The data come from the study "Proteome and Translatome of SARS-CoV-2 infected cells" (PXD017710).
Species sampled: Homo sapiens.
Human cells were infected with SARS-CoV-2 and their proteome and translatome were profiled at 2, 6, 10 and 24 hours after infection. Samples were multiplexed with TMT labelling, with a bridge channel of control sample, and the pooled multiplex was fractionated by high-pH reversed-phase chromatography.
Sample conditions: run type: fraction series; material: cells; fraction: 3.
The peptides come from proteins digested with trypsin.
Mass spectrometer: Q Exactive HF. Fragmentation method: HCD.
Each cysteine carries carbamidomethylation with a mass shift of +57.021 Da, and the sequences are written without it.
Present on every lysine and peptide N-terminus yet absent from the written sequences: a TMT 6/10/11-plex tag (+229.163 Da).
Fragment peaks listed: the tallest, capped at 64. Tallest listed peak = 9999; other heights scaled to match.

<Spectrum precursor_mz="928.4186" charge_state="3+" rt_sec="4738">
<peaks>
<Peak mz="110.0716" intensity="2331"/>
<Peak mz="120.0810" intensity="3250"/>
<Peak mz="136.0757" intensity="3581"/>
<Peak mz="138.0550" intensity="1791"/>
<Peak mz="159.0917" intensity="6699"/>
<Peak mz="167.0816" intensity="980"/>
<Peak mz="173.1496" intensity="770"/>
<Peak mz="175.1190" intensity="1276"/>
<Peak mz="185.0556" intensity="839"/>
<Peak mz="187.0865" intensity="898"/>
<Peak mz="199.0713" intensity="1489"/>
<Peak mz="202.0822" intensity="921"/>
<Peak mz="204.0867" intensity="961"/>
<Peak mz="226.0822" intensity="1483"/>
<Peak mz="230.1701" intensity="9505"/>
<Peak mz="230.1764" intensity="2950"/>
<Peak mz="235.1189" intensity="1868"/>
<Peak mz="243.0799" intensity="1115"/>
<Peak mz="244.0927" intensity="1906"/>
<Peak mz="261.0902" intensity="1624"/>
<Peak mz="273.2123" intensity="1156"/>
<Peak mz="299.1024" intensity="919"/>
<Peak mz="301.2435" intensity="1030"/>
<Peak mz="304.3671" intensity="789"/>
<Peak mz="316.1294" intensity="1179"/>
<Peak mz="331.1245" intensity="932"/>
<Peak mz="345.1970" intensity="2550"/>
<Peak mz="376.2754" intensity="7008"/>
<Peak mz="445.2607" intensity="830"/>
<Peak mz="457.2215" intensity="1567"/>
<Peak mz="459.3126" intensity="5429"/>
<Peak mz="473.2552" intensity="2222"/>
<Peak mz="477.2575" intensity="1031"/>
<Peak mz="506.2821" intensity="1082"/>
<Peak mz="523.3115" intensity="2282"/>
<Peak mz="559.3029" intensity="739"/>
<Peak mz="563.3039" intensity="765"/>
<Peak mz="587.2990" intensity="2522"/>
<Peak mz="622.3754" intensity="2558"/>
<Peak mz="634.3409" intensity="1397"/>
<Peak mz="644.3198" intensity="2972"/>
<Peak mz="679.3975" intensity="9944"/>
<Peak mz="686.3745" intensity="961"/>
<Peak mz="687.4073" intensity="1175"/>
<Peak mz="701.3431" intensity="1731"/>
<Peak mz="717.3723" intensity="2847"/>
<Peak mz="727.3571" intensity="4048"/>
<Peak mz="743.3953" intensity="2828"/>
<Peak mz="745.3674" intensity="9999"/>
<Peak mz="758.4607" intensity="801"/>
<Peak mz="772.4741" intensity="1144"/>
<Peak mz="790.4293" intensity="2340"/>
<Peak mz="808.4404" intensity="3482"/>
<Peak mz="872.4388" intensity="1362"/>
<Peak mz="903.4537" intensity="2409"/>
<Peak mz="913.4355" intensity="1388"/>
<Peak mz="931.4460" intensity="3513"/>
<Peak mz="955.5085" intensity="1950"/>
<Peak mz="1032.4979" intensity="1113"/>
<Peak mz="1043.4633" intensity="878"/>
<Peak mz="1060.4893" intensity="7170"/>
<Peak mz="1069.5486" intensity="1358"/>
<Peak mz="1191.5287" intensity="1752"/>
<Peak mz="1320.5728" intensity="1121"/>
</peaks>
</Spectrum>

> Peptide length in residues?
19 residues in total.

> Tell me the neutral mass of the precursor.
Computed: 2782.234 Da. Method: (m/z − 1.00728) × 3.

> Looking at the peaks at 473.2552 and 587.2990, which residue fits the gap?
It works out to 114.0438, which fits asparagine (N) (residue mass 114.0429).

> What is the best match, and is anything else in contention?
DQNGTWEMESNENFEGYM[+15.9949]K
Confidence: 0.99
Other candidates: none

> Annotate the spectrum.
120.0810 = imm F; 136.0757 = imm Y; 159.0917 = imm W; 202.0822 = int(SN); 226.0822 = int(NE-H2O); 230.1701 = whole tag; 243.0799 = int(EM-H2O); 244.0927 = int(NE); 261.0902 = int(EM); 316.1294 = int(WE); 331.1245 = int(ESN); 345.1970 = b1; 376.2754 = y1; 445.2607 = a2; 459.3126 = y2-CH4SO; 473.2552 = b2; 506.2821 = y2-NH3; 523.3115 = y2; 559.3029 = a3; 587.2990 = b3; 622.3754 = y3-CH4SO; 644.3198 = b4; 679.3975 = y4-CH4SO; 686.3745 = y3; 717.3723 = a5; 727.3571 = b5-H2O; 743.3953 = y4; 745.3674 = b5; 808.4404 = y5-CH4SO; 872.4388 = y5; 903.4537 = a6; 913.4355 = b6-H2O; 931.4460 = b6; 955.5085 = y6-CH4SO; 1032.4979 = a7; 1043.4633 = b7-NH3; 1060.4893 = b7; 1069.5486 = y7-CH4SO; 1191.5287 = b8; 1320.5728 = b9